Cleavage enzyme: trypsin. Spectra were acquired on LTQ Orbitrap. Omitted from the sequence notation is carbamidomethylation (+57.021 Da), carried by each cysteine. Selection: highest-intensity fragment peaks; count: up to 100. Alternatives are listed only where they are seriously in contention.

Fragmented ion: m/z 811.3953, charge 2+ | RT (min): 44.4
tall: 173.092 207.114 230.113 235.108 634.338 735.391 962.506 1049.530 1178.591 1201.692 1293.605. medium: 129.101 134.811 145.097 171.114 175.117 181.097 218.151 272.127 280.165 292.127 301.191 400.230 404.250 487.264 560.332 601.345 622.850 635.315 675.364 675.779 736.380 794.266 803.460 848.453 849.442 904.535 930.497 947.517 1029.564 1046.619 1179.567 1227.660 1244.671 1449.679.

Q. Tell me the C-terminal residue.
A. That is arginine (R).

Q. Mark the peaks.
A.
ion	m/z
y1+	175.12
y4+	400.23
y5+	487.26
y6+	634.34
y7+	735.39
y8+	848.45
y9+	962.51
y10+	1049.53
y11+	1178.59
y12+	1293.61
y14+	1449.68
b2+	173.09
b3+	230.11
a2+	145.10
int. FS-CO	207.11
int. FS	235.11
int. FSG	292.13

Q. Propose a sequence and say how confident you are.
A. TAGVDESNLTFSGPAR
Match confidence: 0.99
Runners-up: -

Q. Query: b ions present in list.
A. b2 and b3.